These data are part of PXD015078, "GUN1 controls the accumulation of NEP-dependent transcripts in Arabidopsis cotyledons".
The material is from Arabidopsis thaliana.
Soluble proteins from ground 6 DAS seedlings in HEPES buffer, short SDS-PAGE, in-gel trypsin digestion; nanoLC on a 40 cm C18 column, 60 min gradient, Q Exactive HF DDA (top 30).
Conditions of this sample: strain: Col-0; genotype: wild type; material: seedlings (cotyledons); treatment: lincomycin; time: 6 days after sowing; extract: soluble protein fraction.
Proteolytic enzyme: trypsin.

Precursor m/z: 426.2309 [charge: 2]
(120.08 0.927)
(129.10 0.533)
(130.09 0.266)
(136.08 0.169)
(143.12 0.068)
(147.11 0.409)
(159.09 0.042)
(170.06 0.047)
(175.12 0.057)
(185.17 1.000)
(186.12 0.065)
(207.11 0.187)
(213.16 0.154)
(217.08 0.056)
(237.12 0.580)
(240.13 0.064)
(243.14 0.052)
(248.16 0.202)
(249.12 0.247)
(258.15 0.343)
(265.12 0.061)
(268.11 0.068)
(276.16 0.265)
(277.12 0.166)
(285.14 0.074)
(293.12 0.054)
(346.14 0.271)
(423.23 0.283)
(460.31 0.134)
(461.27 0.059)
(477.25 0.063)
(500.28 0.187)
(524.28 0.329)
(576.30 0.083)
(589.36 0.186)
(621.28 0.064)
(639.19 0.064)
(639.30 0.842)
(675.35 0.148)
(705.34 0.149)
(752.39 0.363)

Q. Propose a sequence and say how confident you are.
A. VIDTFEK
Confidence: 99%

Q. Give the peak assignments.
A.
y1 +K	147.11
y2 +E	276.16
y3 +F	423.23
y4 +T	524.28
y5 +D	639.30
y6 +I	752.39
b2 +VI	213.16
b5 +DTF	576.30
b6 +E	705.34
y1-H2O	129.10
y1-NH3	130.09
y2-H2O	258.15
a2	185.17
internal DT	217.08
internal TF	249.12
internal FE	277.12
Imm-F	120.08

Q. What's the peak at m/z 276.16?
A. The ion y2 gives the peak at m/z 276.16; it corresponds to the last 2 residues (EK), charge 1+.

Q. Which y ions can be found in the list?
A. y1, y2, y3, y4, y5 and y6.

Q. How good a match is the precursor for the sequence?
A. Using the theoretical m/z of 426.2291, one obtains an error of +4.2 ppm.